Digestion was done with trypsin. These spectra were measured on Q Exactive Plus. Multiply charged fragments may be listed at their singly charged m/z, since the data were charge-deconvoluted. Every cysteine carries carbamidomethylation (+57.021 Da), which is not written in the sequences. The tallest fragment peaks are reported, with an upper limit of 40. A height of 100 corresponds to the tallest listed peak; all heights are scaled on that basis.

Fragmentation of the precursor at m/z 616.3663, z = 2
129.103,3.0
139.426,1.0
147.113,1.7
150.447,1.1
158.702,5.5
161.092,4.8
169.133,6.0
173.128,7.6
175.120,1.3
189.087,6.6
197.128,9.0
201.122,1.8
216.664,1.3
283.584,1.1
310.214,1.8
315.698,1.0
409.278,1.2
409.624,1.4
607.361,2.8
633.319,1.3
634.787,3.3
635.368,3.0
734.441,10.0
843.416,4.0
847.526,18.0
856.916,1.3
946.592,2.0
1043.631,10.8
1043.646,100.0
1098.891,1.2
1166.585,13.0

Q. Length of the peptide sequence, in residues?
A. It has 12 residues.

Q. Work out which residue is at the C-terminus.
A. Lysine (K).

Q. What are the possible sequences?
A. STPVIVSATTKK, very strong, 99%

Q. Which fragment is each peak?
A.
m/z 147.11: y1 +K
m/z 635.37: y6
m/z 734.44: y7 +V
m/z 847.53: y8 +I
m/z 946.59: y9 +V
m/z 1043.65: y10 +P
m/z 189.09: b2 +ST
m/z 129.10: y1-H2O
m/z 161.09: a2
m/z 607.36: precursor-H2O 2+
m/z 169.13: internal-PV-CO
m/z 197.13: internal-PV
m/z 310.21: internal-PVI
m/z 409.28: internal-PVIV